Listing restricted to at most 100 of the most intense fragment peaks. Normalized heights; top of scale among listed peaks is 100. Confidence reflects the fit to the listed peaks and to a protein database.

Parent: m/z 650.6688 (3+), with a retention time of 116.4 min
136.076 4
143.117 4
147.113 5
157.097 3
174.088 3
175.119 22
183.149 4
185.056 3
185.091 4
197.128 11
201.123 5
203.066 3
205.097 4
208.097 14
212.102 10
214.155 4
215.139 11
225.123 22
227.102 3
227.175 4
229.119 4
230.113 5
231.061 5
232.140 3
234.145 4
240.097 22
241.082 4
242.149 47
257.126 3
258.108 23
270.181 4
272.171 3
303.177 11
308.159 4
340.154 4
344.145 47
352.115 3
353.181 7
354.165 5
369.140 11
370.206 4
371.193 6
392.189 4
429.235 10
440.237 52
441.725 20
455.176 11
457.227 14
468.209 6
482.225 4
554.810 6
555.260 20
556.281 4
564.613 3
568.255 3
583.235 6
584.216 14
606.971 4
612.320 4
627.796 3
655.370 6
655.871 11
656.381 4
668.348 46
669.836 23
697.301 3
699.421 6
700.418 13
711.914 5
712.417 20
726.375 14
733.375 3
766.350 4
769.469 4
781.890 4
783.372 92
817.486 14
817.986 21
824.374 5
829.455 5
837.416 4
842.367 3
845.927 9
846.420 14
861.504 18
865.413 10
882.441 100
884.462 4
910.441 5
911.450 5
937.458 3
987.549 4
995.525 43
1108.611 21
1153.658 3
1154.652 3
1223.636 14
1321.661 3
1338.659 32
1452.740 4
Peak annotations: [(882.441, "y7"), (783.372, "y6"), (440.237, "y3"), (242.149, "b2"), (344.145, "internal LDD"), (668.348, "y5"), (995.525, "y8"), (1338.659, "y11"), (258.108, "internal QE"), (669.836, "y11^2"), (175.119, "y1"), (240.097, "internal QE-H2O"), (225.123, "b2-NH3"), (1108.611, "y9"), (555.260, "y4"), (441.725, "y7^2"), (846.420, "y14-NH3^2"), (457.227, "internal LDDL"), (726.375, "y12^2"), (1223.636, "y10"), (303.177, "y2"), (865.413, "y7-NH3"), (845.927, "y14-H2O^2"), (353.181, "b3-NH3"), (554.810, "y9^2"), (371.193, "internal QEL"), (201.123, "internal LD-CO"), (231.061, "internal DD"), (230.113, "internal QE-CO"), (910.441, "y15-NH3^2"), (824.374, "b7-H2O"), (612.320, "y10^2"), (229.119, "internal LD"), (370.206, "b3"), (392.189, "y6^2"), (227.175, "internal LL"), (781.890, "y13-H2O^2"), (214.155, "a2"), (766.350, "y6-NH3"), (482.225, "b4-NH3"), (257.126, "internal QQ"), (203.066, "internal DD-CO"), (937.458, "b8-H2O")]
Top candidate: LQQELDDLLVDLDHQR
Estimated confidence: firm, 99%
Next best: none
PTMs: none; Calculated monoisotopic mass: 1948.9854 Da; Error: -0.4 ppm; Explained intensity: 69%; Protein: Myosin-9 (Myh9, Q8VDD5); Protein positions: 1418-1433; Measured neutral mass: 1948.985 Da

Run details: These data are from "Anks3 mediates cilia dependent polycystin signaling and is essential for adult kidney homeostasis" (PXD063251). Sample source (organism): Mus musculus. Sample conditions: strain: Pkd1 flox/flox; Pax8rtTA; TetOCre; material: primary kidney cell culture; extract: anti-Anks3 immunoprecipitate, 75 kDa gel band. Enzymatic digestion was performed using trypsin. Run on Q Exactive Plus.